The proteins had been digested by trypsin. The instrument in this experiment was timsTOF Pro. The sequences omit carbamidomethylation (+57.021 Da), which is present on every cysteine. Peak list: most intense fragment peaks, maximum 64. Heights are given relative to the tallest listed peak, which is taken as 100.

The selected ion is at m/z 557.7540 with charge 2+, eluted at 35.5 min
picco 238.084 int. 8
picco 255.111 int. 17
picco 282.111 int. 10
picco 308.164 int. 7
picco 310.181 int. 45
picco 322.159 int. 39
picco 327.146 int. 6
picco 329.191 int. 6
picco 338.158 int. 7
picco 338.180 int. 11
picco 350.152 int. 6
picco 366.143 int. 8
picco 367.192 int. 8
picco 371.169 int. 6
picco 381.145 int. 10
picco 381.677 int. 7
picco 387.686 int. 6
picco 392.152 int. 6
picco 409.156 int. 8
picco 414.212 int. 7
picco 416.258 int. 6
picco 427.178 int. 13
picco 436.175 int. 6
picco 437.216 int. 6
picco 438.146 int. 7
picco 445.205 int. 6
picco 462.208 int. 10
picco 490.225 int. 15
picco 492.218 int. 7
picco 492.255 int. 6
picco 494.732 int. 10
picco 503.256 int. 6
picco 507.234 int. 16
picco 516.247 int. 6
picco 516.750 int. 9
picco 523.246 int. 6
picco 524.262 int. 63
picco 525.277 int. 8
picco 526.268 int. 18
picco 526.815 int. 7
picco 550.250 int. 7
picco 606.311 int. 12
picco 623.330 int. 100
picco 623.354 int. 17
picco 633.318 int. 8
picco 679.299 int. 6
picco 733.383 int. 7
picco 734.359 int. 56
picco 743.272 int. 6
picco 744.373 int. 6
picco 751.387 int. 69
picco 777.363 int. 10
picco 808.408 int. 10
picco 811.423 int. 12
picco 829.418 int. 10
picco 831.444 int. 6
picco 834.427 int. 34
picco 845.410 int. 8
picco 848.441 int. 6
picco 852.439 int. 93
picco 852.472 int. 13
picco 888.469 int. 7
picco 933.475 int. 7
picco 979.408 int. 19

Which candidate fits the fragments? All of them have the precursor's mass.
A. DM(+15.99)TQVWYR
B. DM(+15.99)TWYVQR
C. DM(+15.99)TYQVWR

A, i.e. DM(+15.99)TQVWYR.

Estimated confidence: 0.99
Peak labels:
338.180 → y(2)
524.262 → y(3)
623.330 → y(4)
751.387 → y(5)
852.439 → y(6)
507.234 → y(3)-NH3
606.311 → y(4)-NH3
734.359 → y(5)-NH3
834.427 → y(6)-H2O
350.152 → int WY
414.212 → int QVW